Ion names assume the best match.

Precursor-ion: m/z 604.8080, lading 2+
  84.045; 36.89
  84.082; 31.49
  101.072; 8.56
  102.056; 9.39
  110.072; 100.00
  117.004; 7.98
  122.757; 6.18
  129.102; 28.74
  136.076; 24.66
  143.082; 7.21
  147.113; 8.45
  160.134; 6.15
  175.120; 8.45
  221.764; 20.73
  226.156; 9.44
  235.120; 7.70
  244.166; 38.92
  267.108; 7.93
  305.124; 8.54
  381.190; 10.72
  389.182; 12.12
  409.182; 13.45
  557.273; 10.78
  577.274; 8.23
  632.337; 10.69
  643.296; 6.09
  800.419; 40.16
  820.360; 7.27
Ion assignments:
  147.113 y1
  244.166 y2
  632.337 y5
  143.082 b2
  409.182 b4
  577.274 b6
  129.102 y1-H2O
  226.156 y2-H2O
  381.190 a4
  235.120 HP internal
  267.108 EH internal
  389.182 PYQ internal
  557.273 PAPYQ internal
  84.045 Imm-E-H2O
  84.082 Imm-K-NH3
  101.072 Imm-Q
  102.056 Imm-E
  110.072 Imm-H
  136.076 Imm-Y
Candidate sequences:
1. AAEHPAPYQPK: 99%
Mods: none
Theoretical neutral mass: 1207.5986 Da
Mass error: +2.4 ppm
Share of listed intensity explained: 78%
Bonds covered: 5 of 10
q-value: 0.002
From protein: Plasma membrane ATPase (SMACR_02399, A0A8S8ZI81)
Residues: 25-35
Neutral mass: 1207.601 Da

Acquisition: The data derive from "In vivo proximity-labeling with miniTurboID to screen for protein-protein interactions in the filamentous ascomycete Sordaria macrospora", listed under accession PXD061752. The specimen is from Sordaria macrospora. Sample conditions: material: mycelium, biotin affinity-enriched proteins; medium: Biomalt maize medium. The proteins underwent trypsin digestion. The mass spectrometer was Q Exactive HF. Note that fragments of known charge are reported as if singly charged.